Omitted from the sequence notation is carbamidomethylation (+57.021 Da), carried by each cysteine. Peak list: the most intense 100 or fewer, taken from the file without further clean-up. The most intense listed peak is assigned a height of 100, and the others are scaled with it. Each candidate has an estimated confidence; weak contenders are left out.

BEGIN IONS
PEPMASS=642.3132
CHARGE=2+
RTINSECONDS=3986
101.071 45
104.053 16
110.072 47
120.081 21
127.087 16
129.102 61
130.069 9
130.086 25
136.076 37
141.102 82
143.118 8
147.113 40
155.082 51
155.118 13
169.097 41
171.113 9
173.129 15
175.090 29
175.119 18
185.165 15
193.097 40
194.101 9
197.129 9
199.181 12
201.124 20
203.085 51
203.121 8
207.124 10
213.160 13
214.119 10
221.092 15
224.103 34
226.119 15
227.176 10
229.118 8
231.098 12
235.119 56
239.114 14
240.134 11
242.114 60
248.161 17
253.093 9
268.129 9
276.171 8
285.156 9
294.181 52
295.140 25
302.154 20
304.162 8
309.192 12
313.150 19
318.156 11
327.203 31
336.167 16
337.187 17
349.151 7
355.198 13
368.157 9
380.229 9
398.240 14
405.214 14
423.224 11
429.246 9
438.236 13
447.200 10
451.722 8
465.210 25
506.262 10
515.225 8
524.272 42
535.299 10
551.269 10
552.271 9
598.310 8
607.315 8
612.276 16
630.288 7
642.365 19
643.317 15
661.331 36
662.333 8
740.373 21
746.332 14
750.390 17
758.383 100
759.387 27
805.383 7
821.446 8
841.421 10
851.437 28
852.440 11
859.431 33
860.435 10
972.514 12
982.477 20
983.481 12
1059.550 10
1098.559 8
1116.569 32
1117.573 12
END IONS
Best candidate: MAVMTSQGFVGR
ID confidence: 0.90
Modified residues: none
Molecular formula: C54H90N16O16S2
Precursor error: -3.4 ppm
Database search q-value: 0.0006
Termini: one end was not made by the enzyme
Residues whose order the peaks leave open: M1-A2, S6-Q7, G8-G11
Identified fragments:
y1 175.119
y5 535.299
y7 750.390
y8 851.437
y9 982.477
b2 203.085
b3 302.154
a2 175.090
immonium Q 101.071
immonium M 104.053
immonium F 120.081
y8+i 852.440
y9+i 983.481

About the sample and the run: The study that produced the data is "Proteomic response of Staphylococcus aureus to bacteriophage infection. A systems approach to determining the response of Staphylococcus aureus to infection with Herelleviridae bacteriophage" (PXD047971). The sample is from Staphylococcus aureus. Sample details: strain: SA191REV (sequence type 239); material: cells; medium: LB. Proteins were proteolysed with trypsin. Acquisition instrument: Q Exactive HF.